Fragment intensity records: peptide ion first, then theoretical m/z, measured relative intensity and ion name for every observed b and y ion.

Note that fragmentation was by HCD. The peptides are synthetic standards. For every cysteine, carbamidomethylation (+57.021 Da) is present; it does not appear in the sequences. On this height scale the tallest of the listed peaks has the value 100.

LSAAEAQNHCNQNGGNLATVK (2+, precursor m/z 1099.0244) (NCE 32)
147.11 54 y1
201.12 18 b2
246.18 41 y2
272.16 22 b3
343.20 20 b4
347.23 100 y3
418.27 85 y4
472.24 28 b5
531.35 28 y5
543.28 19 b6
645.39 14 y6
671.34 18 b7
702.41 10 y7
706.84 14 y13(2+)
719.81 9 b13(2+)
759.44 34 y8
763.86 12 y14(2+)
785.38 12 b8
827.89 5 y15(2+)
833.85 42 b16(2+)
863.41 38 y16(2+)
890.40 34 b17(2+)
922.44 44 b9
927.93 12 y17(2+)
963.45 18 y18(2+)
998.97 17 y19(2+)
1001.54 10 y10
1042.48 19 y20(2+)
1082.47 56 b10
1115.58 35 y11
1196.51 24 b11
1275.61 54 y12
1324.57 28 b12
1412.67 42 y13
1438.61 20 b13
1526.71 31 y14
1552.66 8 b15
1654.77 11 y15
1666.70 17 b16
1725.81 6 y16
1779.78 13 b17
1850.82 15 b18

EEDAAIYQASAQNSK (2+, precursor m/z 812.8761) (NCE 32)
147.11 5 y1
234.14 9 y2
259.09 14 b2
348.19 24 y3
374.12 16 b3
445.16 17 b4
476.25 20 y4
516.19 34 b5
547.28 26 y5
629.28 8 b6
634.32 43 y6
705.35 48 y7
792.34 2 b7
833.41 27 y8
991.44 3 b9
996.47 100 y9
1109.56 39 y10
1180.60 17 y11
1251.63 4 y12
1366.66 5 y13

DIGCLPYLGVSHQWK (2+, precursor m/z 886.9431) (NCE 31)
147.11 2 y1
229.12 20 b2
286.14 7 b3
333.19 5 y2
446.17 26 b4
461.25 4 y3
559.25 8 b5
598.31 8 y4
607.82 18 y10(2+)
664.36 6 y11(2+)
685.34 17 y5
772.89 4 y13(2+)
784.41 3 y6
819.37 2 b7
841.43 28 y7
954.52 14 y8
1117.58 9 y9
1214.63 100 y10
1327.72 10 y11
1544.77 3 y13

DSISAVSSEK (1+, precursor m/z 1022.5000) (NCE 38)
147.11 38 y1
203.07 24 b2
276.16 18 y2
316.15 27 b3
363.19 40 y3
403.18 27 b4
450.22 100 y4
474.22 11 b5
549.29 29 y5
620.33 15 y6
707.36 11 y7

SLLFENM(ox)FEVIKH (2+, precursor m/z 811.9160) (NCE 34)
156.08 85 y1
201.12 100 b2
284.17 26 y2
314.21 40 b3
397.26 17 y3
460.24 1 y7(2+)
461.28 4 b4
496.32 10 y4
517.26 4 y8(2+)
581.78 2 y9(2+)
590.32 1 b5
625.37 6 y5
655.32 5 y10(2+)
711.86 2 y11(2+)
772.44 7 y6
851.40 1 b7
919.47 2 y7
1033.51 7 y8
1162.56 8 y9
1309.62 7 y10
1422.71 2 y11

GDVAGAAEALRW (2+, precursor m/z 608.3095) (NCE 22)
173.06 2 b2
205.10 46 y1
272.12 70 b3
343.16 46 b4
361.20 28 y2
373.20 1 y6(2+)
400.18 15 b5
437.23 2 y8(2+)
471.22 32 b6
472.75 18 y9(2+)
474.28 17 y3
506.26 28 b11(2+)
522.29 17 y10(2+)
542.26 19 b7
545.32 25 y4
671.30 10 b8
674.36 42 y5
742.34 8 b9
745.40 68 y6
816.44 27 y7
855.42 11 b10
873.46 100 y8
944.49 44 y9
1011.52 21 b11

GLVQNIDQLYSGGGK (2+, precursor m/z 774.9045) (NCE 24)
147.11 7 y1
171.11 19 b2
204.13 7 y2
261.16 4 y3
270.18 21 b3
318.18 15 y4
398.24 10 b4
405.21 34 y5
512.28 10 b5
568.27 32 y6
625.37 14 b6
640.32 42 y12(2+)
681.36 19 y7
689.85 27 y13(2+)
746.39 7 y14(2+)
809.42 19 y8
868.45 4 b8
924.44 100 y9
981.54 5 b9
1037.53 33 y10
1144.60 5 b10
1151.57 73 y11
1279.63 37 y12
1378.70 6 y13

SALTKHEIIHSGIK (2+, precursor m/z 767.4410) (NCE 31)
147.11 12 y1
159.08 8 b2
272.16 26 b3
317.22 11 y3
373.21 32 b4
404.25 31 y4
501.30 4 b5
517.29 18 y9(2+)
541.31 50 y5
565.82 6 b10(2+)
581.34 18 y10(2+)
609.34 11 b11(2+)
631.86 26 y11(2+)
637.85 37 b12(2+)
638.36 23 b6
654.39 20 y6
688.41 22 y12(2+)
694.39 40 b13(2+)
880.49 12 b8
896.52 33 y8
993.57 18 b9
1033.58 100 y9
1130.63 12 b10
1161.67 15 y10
1217.66 9 b11
1262.72 12 y11